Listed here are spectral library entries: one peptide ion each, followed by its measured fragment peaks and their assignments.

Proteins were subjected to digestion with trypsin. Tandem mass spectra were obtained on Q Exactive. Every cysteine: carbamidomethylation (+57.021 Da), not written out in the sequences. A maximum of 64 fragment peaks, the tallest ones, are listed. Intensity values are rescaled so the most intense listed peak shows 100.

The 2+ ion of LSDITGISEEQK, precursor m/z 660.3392
110.072 10
111.331 13
129.103 41 y1-H2O+
130.086 10 y1-NH3+
136.076 10
142.047 11
147.112 10 y1+
173.130 19 a2+
183.113 9 b2-H2O+
187.144 11
201.124 70 b2+
203.067 9 int(SD)
217.083 11 int(SE)
258.109 13 int(EQ)
258.144 26 y2-NH3+
298.140 63 b3-H2O+
316.151 92 b3+
346.123 13 int(SEE)
350.819 11
369.177 11
386.203 17 y3-H2O+
404.215 13 y3+
533.254 16 y4+
620.286 55 y5+
733.385 21 y6+
763.941 16
790.395 28 y7+
891.436 100 y8+
Assignment confidence: 99%

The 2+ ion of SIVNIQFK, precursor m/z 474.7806
101.072 3 imm. Q
104.054 2
110.072 4
116.017 1
120.081 22 imm. F
128.107 6
130.087 13 y1-NH3+
136.076 10
141.103 2
147.113 21 y1+
157.134 2
169.096 2
169.134 3
172.117 3
173.129 100 a2+
175.119 6
183.113 4 b2-H2O+
186.124 1 int(VN-CO)
199.054 3
200.139 9 int(NI-CO)
201.124 16 b2+
214.119 26 int(VN)
217.137 8
219.114 2
228.134 9 int(NI)
228.609 2
229.118 3
231.114 2
233.133 3
242.150 3 int(IQ)
245.077 8
246.180 3
257.198 24
294.182 11 y2+
300.188 2
306.162 2
316.115 11
327.203 6 int(IVN)
341.218 2
356.194 4 int(NIQ)
391.575 2
404.228 10 y3-H2O+
405.212 11 y3-NH3+
422.240 7 y3+
455.258 3
535.324 6 y4+
545.315 2
561.286 4
569.265 3
632.341 3 y5-NH3+
649.363 8 y5+
748.437 14 y6+
770.344 3
810.982 3
Assignment confidence: 99%